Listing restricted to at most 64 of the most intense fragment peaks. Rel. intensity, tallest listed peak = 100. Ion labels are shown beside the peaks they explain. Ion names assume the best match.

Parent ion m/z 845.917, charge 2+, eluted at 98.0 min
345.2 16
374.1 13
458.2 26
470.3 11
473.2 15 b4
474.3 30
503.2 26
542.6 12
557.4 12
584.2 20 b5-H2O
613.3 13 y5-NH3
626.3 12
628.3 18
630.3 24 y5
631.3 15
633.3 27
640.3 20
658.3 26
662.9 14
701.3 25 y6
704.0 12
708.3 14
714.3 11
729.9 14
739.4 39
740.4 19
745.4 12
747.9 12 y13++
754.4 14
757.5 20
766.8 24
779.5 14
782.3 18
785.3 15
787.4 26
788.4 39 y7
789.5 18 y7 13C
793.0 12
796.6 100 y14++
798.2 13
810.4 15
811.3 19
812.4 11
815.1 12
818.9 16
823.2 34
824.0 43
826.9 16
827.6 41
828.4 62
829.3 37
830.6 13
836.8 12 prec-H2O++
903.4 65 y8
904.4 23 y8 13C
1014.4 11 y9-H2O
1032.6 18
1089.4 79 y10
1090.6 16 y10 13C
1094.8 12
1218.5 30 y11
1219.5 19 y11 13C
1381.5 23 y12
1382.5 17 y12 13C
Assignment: VPLYEGEN[Deamidated]SAQVLDR
ID confidence: favoured
Lower-ranked matches: VPLYEGENSAQ[Deamidated]VLDR [outside chance]
Neutral mass: 1689.819 Da

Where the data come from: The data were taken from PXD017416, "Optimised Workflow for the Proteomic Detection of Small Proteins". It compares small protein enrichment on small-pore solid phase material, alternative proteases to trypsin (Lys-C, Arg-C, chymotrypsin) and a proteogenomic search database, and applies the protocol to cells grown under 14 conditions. Experimental condition: organism: Bacillus subtilis; strain: 168 trp+; material: cells; extract: Arg-C digest; method: LTQ Orbitrap Elite, CID. The sample was digested using trypsin. Fragmentation = CID. The fragment scans are low resolution (about ±0.5 m/z).